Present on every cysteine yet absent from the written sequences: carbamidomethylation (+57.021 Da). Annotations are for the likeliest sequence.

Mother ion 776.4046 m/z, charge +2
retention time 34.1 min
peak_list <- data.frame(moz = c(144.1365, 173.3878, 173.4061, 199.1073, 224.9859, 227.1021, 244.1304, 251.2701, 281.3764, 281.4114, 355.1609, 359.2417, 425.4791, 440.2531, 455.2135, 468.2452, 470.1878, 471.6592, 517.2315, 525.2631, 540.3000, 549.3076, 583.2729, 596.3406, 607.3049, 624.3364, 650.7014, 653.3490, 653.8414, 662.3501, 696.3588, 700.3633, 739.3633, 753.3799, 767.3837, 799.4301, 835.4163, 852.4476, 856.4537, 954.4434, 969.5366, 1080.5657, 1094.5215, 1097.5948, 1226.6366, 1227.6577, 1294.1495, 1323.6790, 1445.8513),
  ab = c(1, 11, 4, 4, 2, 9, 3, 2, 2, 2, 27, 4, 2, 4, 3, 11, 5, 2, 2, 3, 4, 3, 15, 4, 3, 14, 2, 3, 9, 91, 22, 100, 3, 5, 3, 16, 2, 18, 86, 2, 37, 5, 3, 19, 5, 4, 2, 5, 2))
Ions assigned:
700.3633: y6
662.3501: y12²⁺
856.4537: y8
969.5366: y9
355.1609: int PEQ
696.3588: b6
1097.5948: y10
852.4476: b8
799.4301: y7
583.2729: b5
624.3364: int PEQLGV
468.2452: int PEQL
227.1021: int PE
653.8414: y12-NH3²⁺
1080.5657: y10-NH3
753.3799: b7
1226.6366: y11
1323.6790: y12
470.1878: int DPEQ
359.2417: y3
540.3000: y10-H2O²⁺
199.1073: int PE-CO
455.2135: b4
653.3490: y12-H2O²⁺
549.3076: y10²⁺
835.4163: b8-NH3
Top candidate: LDPEQLGVPEDAIR
Certainty: 0.99
Not ruled out: n/a
Chemical formula: C67H110N18O24 | Precursor error: +0.4 ppm | Explained intensity: 89%

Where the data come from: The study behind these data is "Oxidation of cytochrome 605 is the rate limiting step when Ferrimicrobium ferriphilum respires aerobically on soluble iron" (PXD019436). Organism: Ferrimicrobium acidiphilum DSM 19497. Sample details: run type: fraction series; strain: DSM 19497; material: cells; fraction: basic reverse phase fraction 06. Digestion was done with trypsin. Spectra were recorded on Orbitrap Fusion using HCD fragmentation.